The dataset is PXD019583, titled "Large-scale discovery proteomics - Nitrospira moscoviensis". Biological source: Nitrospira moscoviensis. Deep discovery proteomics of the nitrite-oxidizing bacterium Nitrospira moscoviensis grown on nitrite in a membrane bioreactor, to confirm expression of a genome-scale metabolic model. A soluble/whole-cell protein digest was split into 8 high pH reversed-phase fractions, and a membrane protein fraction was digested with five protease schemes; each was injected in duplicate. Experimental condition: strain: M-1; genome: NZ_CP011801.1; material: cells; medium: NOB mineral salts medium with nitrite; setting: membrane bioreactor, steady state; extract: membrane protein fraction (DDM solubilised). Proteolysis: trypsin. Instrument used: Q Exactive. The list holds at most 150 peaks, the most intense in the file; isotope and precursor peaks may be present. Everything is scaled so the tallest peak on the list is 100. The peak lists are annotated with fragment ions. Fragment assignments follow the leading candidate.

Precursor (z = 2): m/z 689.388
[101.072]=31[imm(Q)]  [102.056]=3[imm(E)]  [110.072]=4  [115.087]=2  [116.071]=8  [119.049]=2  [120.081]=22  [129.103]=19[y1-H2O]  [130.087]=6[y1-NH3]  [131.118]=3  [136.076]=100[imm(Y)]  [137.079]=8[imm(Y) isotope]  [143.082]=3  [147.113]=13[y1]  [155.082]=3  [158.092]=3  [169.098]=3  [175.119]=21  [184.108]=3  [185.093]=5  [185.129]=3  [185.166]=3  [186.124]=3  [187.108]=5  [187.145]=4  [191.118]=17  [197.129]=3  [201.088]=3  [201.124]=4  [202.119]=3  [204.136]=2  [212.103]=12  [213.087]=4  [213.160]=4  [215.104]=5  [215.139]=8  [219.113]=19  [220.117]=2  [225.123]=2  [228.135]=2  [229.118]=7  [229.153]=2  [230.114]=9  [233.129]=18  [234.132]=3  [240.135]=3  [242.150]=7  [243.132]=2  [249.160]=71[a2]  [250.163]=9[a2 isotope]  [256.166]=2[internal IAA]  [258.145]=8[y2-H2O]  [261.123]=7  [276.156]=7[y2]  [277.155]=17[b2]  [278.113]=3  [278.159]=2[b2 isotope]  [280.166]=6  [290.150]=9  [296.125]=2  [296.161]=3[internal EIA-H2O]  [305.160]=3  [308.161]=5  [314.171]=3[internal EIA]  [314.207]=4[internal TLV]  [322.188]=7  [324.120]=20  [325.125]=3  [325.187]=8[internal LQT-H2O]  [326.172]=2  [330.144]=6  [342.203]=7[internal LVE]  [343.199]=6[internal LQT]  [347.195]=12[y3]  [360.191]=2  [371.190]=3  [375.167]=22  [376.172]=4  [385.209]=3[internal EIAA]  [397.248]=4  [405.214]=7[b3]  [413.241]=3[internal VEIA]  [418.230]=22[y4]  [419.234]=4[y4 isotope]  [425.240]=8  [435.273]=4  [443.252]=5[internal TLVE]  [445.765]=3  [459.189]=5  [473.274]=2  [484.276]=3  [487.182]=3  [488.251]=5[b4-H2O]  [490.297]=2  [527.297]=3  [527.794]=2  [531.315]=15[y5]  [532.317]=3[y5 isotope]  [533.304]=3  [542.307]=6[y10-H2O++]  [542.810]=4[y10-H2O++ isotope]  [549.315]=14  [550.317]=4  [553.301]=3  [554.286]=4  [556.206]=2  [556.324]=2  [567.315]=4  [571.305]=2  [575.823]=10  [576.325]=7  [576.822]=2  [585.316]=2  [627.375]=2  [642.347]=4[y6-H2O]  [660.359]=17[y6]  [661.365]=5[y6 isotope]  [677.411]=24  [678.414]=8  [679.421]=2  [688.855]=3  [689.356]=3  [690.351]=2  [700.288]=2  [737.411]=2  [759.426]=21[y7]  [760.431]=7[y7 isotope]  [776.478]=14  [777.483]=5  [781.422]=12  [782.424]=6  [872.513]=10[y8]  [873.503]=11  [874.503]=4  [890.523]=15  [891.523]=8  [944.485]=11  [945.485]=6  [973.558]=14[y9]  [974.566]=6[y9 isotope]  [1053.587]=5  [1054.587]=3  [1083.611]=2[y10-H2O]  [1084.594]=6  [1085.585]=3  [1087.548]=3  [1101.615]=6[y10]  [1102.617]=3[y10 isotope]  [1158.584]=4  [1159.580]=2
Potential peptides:
* YLQTLVEIAAEK [99%]
Modified residues: none | Calculated monoisotopic mass: 1376.7551 Da | Protein match: Protein QmcA (NITMOv2_0375, A0A0K2G754) | Position in protein: 220-231 | Species: Nitrospira moscoviensis | Precursor neutral mass: 1376.761 Da